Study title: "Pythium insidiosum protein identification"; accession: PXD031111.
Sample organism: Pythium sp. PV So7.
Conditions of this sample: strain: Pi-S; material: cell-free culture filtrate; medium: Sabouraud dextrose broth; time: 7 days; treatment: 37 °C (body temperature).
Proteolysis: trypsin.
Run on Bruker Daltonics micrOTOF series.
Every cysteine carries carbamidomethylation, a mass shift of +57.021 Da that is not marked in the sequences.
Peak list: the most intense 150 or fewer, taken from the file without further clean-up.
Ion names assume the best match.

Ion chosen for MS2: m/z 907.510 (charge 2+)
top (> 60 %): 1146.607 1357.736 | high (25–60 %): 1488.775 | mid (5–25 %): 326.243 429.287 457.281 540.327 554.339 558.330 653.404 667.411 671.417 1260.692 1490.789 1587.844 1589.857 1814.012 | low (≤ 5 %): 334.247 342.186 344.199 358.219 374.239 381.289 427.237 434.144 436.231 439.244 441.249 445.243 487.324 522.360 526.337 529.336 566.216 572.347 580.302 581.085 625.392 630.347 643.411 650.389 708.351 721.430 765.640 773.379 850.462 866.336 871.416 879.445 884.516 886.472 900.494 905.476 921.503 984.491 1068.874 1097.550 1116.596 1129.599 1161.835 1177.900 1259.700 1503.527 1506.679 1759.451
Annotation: y12 = 1357.74, b11-H2O = 1146.61, y13 = 1488.78, b3 = 326.24, precursor = 1814.01, b4 = 457.28, y14 = 1587.84, b6 = 667.41, y11 = 1260.69, b5 = 554.34, a4 = 429.29, y3 = 374.24, y4 = 487.32, y8 = 921.50, y7 = 850.46, y6 = 721.43, y5 = 650.39, internal IVM = 344.20, y10-H2O = 1129.60, internal MPL = 342.19
Plausible peptides: {"LIVMPLPEAEAYILNK": "secure"}
Elemental formula: C85H140N18O23S; Share of listed intensity explained: 71%; Backbone bonds with an ion: 11 of 15; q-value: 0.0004